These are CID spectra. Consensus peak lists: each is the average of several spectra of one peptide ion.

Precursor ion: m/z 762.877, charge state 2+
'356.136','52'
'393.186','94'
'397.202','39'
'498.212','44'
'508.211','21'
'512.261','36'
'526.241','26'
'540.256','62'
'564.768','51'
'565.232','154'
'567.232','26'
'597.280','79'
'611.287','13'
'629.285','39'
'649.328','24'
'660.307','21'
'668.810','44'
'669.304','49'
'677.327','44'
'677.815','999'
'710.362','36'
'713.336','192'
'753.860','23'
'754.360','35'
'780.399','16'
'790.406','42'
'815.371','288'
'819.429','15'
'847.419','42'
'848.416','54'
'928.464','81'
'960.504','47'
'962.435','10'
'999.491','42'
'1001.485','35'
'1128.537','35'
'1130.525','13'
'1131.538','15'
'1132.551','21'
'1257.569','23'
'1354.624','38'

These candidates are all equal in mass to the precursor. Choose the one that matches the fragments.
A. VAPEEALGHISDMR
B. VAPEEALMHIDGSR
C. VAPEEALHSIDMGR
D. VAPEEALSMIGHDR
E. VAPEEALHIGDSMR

VAPEEALHIGDSMR, listed as E.

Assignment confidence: secure
Labelled peaks: y3 +SMR 393.186; y4 +D 508.211; y5 +G 565.232; y7 +HI 815.371; y8 +L 928.464; y9 +A 999.491; y10 +E 1128.537; y10 2+ 564.768; y11 +E 1257.569; y11 2+ 629.285; y12 +P 1354.624; y12 2+ 677.815; y13 2+ +A 713.336; b4 397.202; b5 +E 526.241; b6 +A 597.280; b7 +L 710.362; b8 +H 847.419; b9 +I 960.504; b11 +GD 1132.551; y6-H2O 660.307; y12-H2O 2+ 668.810; y12-NH3 2+ 669.304; a8 819.429; p-H2O 2+ 753.860; p-NH3 2+ 754.360; PEE internal 356.136; PEEAL internal 540.256